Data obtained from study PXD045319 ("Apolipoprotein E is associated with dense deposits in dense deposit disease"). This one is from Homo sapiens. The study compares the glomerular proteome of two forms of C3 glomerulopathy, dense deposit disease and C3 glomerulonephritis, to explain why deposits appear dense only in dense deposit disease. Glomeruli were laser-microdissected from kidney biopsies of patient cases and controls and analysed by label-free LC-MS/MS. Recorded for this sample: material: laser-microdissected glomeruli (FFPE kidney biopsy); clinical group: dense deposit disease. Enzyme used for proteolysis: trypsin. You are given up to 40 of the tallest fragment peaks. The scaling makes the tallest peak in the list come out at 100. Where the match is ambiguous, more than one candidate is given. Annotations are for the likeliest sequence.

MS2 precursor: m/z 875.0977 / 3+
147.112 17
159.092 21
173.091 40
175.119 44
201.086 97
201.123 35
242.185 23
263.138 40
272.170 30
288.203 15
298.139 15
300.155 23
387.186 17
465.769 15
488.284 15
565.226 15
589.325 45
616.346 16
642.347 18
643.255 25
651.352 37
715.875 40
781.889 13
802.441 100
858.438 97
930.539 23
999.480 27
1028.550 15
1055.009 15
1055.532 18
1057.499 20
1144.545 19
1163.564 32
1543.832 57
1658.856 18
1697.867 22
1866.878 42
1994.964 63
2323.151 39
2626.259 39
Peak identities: 802.441: y7; 858.438: y15^2+; 201.086: b2; 1994.964: y17; 1543.832: y13; 589.325: y5; 1866.878: y16; 715.875: y12^2+; 173.091: a2; 651.352: y11^2+; 201.123: internal VT; 242.185: y2-H2O; 930.539: y8; 300.155: b3; 1697.867: y15-H2O; 642.347: y11-H2O^2+; 1658.856: y14; 147.112: y1; 387.186: b4; 488.284: y4; 465.769: y8^2+
Best candidate: AEVSELKC(triox)GDLEEELKNVTNNLK
Reliability: 85%
Calculated mass: 2622.2694 Da | Error: +0.7 ppm | Cleavages seen: 15 of 22 | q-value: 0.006 | Protein: Tropomyosin alpha-4 chain (TPM4, P67936) | Position in protein: 147-169 | Precursor neutral mass: 2622.271 Da